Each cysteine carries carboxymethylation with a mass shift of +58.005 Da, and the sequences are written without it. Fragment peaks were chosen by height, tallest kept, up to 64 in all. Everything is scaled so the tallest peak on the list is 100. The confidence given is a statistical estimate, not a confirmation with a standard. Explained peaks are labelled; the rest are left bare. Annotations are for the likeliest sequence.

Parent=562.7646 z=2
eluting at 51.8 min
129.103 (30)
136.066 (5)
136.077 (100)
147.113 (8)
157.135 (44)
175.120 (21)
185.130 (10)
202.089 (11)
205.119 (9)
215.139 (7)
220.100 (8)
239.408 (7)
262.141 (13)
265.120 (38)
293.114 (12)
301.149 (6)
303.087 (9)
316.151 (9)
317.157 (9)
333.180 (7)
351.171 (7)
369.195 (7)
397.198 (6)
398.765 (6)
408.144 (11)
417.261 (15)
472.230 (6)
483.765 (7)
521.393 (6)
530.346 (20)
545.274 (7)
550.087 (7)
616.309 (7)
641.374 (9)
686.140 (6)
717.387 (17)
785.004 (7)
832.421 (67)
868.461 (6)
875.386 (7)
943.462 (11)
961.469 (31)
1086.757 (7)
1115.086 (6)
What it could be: no reliable match
Precursor neutral mass: 1123.515 Da

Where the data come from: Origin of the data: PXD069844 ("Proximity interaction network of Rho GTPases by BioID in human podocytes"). The sample analysed here came from Homo sapiens. The protease used was trypsin. Spectra from Orbitrap Fusion.